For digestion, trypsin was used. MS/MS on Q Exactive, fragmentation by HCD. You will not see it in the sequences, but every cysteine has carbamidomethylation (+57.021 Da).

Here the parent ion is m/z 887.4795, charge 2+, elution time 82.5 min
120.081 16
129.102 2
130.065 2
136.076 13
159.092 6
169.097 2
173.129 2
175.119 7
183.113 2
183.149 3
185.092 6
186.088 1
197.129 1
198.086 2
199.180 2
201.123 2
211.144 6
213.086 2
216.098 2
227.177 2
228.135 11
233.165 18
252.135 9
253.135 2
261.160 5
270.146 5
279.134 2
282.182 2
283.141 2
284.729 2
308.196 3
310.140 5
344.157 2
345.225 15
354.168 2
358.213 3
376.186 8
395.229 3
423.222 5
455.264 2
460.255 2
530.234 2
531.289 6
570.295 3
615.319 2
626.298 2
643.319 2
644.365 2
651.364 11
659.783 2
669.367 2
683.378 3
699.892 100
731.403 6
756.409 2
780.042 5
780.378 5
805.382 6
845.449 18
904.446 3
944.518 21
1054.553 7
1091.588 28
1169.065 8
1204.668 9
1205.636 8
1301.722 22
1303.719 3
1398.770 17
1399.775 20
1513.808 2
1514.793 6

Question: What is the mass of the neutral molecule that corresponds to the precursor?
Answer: 1772.944 Da, i.e. (m/z − 1.00728) × 2.

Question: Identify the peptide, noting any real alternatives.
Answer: FIDPPLFVNSLADAVR - near certain

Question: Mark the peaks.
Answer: y1 = 175.119; y3 = 345.225; y4 = 460.255; y5 = 531.289; y7 = 731.403; y8 = 845.449; y9 = 944.518; y10 = 1091.588; y11 = 1204.668; y12 = 1301.722; y12++ = 651.364; y13 = 1398.770; y13++ = 699.892; y14 = 1513.808; b2 = 261.160; b3 = 376.186; b5 = 570.295; b6 = 683.378; a2 = 233.165; int(SL-CO) = 173.129; int(SL-H2O) = 183.113; int(PL-CO) = 183.149; int(DP-CO) = 185.092; int(SL) = 201.123; int(PL) = 211.144; int(DP) = 213.086; int(PPL) = 308.196; int(DPP) = 310.140; int(PLF) = 358.213; int(IDPP) = 423.222; int(PPLF) = 455.264; Imm-F = 120.081; y13 M+1 = 1399.775

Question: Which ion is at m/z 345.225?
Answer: The identity of the m/z 345.225 peak is y3: the last 3 residues (AVR), charge 1+.

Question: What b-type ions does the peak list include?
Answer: b2, b3, b5 and b6.

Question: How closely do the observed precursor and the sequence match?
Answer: Against the calculated m/z of 887.4803, the error is -0.9 ppm.